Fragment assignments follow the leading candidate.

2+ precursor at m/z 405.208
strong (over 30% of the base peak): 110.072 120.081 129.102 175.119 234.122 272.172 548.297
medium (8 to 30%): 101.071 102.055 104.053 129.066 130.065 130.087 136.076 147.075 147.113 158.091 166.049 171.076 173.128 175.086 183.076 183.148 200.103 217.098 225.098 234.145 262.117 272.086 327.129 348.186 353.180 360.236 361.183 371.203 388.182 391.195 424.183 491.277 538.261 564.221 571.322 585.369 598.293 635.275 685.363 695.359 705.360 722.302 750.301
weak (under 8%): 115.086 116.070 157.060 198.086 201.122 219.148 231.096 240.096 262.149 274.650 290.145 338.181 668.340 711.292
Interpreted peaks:
104.053: M immonium
120.081: F immonium
158.091: y1-NH3
175.119: y1
234.122: a2
262.117: b2
274.650: y5++
348.186: y6++
360.236: y3
491.277: y4
548.297: y5
695.359: y6
Peptide candidates:
1) NFGMGKR 99%
Molecular formula: C34H56N12O9S; Share of listed intensity explained: 35%; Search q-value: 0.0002; Residues the ladder does not order: G5-K6

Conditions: The sample was prepared from Mus musculus. Sample details: genotype: wild type; material: lung; extract: integral membrane fraction (carbonate-extracted); time: adult. Proteins were digested with trypsin.